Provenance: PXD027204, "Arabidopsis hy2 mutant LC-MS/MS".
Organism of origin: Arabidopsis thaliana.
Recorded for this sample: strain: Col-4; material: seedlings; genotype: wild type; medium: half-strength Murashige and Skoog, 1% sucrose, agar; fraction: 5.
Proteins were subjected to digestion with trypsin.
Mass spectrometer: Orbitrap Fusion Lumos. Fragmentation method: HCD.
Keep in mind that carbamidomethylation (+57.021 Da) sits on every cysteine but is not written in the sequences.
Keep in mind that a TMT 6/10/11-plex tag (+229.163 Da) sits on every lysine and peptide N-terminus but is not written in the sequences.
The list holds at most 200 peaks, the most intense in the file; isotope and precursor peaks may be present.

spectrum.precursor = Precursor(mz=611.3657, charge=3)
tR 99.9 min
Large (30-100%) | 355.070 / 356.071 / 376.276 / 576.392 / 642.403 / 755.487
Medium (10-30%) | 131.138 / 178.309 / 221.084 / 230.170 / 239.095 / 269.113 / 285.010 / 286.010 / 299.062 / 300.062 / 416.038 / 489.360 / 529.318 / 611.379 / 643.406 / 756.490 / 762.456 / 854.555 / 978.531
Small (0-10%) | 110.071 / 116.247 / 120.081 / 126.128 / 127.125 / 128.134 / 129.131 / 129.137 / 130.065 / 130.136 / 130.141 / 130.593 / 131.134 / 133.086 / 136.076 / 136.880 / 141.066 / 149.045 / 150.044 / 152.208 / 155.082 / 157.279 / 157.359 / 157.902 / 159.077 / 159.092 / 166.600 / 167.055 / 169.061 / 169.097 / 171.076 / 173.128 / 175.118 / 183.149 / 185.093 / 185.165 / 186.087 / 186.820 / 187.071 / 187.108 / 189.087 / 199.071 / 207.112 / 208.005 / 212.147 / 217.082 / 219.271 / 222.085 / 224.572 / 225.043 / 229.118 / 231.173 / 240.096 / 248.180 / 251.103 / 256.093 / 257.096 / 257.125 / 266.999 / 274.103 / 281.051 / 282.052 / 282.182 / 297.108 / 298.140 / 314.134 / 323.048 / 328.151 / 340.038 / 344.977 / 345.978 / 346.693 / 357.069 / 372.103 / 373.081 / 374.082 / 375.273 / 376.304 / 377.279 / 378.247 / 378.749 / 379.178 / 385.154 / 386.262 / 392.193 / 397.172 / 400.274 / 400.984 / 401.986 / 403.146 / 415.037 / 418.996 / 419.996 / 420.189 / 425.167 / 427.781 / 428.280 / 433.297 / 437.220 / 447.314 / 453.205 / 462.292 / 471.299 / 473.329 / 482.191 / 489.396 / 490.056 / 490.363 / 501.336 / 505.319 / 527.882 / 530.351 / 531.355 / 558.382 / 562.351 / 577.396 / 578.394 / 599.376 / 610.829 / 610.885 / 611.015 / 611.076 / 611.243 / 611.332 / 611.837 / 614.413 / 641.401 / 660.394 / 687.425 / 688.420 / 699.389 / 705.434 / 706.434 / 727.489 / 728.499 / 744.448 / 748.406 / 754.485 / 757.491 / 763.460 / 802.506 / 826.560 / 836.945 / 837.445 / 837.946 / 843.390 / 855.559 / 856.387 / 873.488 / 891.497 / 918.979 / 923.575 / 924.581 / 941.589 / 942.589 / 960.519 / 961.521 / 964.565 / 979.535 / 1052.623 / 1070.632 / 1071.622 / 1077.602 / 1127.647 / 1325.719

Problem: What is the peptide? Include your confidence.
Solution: GLELLVSEGESIK
Confidence in the match: 99%

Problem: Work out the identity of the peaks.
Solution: 755.487: b5; 642.403: b4; 376.276: y1; 576.392: y3; 762.456: y5; 854.555: b6; 489.360: y2; 756.490: b5 isotope; 529.318: b3; 643.406: b4 isotope; 978.531: y7; 131.138: reporter; 230.170: cleaved tag; 855.559: b6 isotope; 763.460: y5 isotope; 128.134: reporter; 129.131: reporter; 126.128: reporter; 705.434: y4; 130.141: reporter; 941.589: b7; 127.125: reporter; 217.082: int SE; 577.396: y3 isotope; 377.279: y1 isotope; 274.103: int SEG; 923.575: b7-H2O; 169.097: int VS-H2O; 891.497: y6; 187.071: int EG; 189.087: int SE-CO; 1070.632: b8; 687.425: y4-H2O; 942.589: b7 isotope; 199.071: int SE-H2O; 490.363: y2 isotope; 979.535: y7 isotope; 256.093: int SEG-H2O; 706.434: y4 isotope; 400.274: b2; 744.448: y5-H2O; 873.488: y6-H2O; 924.581: b7-H2O isotope; 159.077: int EG-CO; 826.560: a6; 960.519: y7-H2O; 727.489: a5; 1127.647: b9; 1325.719: b11-H2O; 1077.602: y8; 129.137: reporter; 558.382: y3-H2O; 403.146: int SEGE; 130.136: reporter; 961.521: y7-H2O isotope; 1052.623: b8-H2O; 728.499: a5 isotope; 757.491: b5 2nd isotope; 578.394: y3 2nd isotope; 187.108: int VS; 231.173: cleaved tag isotope; 169.061: int EG-H2O; 131.134: reporter

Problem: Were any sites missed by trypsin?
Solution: Missed sites: 0.